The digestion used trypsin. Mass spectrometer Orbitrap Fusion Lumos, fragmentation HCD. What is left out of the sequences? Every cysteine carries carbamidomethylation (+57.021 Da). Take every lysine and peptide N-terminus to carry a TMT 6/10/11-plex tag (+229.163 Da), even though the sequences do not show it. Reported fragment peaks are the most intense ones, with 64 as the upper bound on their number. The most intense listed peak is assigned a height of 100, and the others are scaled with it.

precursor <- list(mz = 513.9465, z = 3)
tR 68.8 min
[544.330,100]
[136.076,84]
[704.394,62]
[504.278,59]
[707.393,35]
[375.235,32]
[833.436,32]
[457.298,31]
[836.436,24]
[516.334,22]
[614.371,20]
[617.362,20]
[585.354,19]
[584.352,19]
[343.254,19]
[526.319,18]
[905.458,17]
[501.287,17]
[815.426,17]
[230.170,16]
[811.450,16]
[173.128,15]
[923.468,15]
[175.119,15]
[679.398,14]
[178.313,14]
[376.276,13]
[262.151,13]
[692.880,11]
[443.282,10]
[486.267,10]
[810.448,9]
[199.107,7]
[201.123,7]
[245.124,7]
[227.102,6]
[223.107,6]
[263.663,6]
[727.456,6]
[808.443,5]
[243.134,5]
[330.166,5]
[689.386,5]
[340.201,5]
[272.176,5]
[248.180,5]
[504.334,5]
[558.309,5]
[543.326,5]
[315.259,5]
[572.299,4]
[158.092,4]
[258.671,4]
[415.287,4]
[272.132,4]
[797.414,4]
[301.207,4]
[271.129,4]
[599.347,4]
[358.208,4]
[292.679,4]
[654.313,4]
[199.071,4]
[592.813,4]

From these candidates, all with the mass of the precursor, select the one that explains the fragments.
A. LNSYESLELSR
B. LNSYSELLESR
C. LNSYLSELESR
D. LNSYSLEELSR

The peptide is LNSYESLELSR (A).

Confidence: 0.99
Marked peaks: 175.12 -> y1, 262.15 -> y2, 375.24 -> y3, 504.28 -> y4, 617.36 -> y5, 704.39 -> y6, 833.44 -> y7, 343.25 -> b1, 457.30 -> b2, 544.33 -> b3, 707.39 -> b4, 836.44 -> b5, 923.47 -> b6, 158.09 -> y1-NH3, 245.12 -> y2-NH3, 358.21 -> y3-NH3, 486.27 -> y4-H2O, 599.35 -> y5-H2O, 815.43 -> y7-H2O, 526.32 -> b3-H2O, 689.39 -> b4-H2O, 905.46 -> b6-H2O, 315.26 -> a1, 516.33 -> a3, 679.40 -> a4, 808.44 -> a5, 173.13 -> internal-SL-CO, 201.12 -> internal-SL, 243.13 -> internal-LE, 330.17 -> internal-ESL, 136.08 -> immonium Y, 230.17 -> whole tag
Probably co-isolated: AAELLPEPALQR (3+, m/z 512.97): 501.29 -> b3, 584.35 -> y5, 614.37 -> b4, 727.46 -> b5, 810.45 -> y7